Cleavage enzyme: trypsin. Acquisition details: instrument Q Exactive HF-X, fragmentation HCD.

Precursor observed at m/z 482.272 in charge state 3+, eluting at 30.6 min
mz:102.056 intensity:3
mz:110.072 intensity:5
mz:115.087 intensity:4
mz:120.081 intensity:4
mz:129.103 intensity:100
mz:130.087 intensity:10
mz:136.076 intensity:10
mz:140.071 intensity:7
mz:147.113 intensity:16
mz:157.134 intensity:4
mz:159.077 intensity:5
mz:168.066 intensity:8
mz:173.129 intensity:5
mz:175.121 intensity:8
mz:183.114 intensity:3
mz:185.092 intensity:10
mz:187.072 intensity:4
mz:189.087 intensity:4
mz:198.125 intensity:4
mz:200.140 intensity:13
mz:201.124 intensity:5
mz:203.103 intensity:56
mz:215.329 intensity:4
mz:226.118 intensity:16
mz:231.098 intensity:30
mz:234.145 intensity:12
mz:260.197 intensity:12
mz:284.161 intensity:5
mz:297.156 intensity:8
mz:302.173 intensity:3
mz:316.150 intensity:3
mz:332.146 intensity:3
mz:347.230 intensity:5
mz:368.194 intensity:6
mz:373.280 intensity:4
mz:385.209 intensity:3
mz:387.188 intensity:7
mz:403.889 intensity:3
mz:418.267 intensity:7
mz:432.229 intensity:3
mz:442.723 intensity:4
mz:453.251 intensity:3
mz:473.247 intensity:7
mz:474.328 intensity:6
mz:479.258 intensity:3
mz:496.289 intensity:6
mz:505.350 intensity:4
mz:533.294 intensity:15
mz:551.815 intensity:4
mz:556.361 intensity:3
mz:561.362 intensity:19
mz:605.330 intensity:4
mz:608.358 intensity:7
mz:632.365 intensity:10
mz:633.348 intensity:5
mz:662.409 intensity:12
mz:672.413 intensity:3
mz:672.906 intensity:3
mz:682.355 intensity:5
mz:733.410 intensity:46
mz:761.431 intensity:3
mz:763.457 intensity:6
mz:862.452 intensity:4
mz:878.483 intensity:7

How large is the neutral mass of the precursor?
Applying (m/z − 1.00728) × 3 yields 1443.794 Da.

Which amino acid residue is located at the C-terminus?
Lysine (K).

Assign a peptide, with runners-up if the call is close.
AKPQAADTTSTILK [very strong, 99%]

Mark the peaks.
129.103 y1-H2O | 130.087 y1-NH3 | 147.113 y1 | 183.114 b2-NH3 | 200.140 b2 | 260.197 y2 | 284.161 internal STI-H2O | 297.156 internal PQA | 302.173 internal STI | 368.194 internal PQAA | 373.280 y3 | 442.723 b9++ | 474.328 y4 | 479.258 b5-NH3 | 496.289 b5 | 561.362 y5 | 662.409 y6 | 682.355 b7 | 763.457 y7 | 878.483 y8
Another precursor seems to contribute: TETVDALSK [z=2] - 231.098 b2 | 234.145 y2 | 332.146 b3 | 347.230 y3 | 418.267 y4 | 533.294 y5 | 632.365 y6 | 733.410 y7 | 862.452 y8